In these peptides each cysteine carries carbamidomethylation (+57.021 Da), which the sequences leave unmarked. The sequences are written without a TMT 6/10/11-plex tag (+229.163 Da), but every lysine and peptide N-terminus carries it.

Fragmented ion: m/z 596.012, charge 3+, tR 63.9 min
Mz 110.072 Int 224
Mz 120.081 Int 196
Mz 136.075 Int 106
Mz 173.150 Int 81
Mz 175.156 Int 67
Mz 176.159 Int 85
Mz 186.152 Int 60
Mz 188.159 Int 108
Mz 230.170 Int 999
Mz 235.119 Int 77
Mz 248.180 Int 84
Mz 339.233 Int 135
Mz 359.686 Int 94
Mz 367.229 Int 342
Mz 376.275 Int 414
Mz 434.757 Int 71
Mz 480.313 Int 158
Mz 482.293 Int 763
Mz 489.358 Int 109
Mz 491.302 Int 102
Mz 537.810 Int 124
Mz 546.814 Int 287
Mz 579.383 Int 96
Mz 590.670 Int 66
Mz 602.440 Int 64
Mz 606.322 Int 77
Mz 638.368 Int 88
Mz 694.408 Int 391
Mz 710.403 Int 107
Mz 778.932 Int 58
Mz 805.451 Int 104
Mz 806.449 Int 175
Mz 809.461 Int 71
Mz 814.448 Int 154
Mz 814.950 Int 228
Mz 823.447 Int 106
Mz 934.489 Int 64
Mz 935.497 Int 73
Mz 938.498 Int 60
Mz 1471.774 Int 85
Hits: unidentified
Neutral mass: 1785.014 Da

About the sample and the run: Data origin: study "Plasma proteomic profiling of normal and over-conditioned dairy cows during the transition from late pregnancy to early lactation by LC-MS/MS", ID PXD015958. The sample is from Bos taurus. Sample conditions: strain: Holstein; material: blood plasma. The proteins underwent trypsin digestion. Instrument: Q Exactive Plus.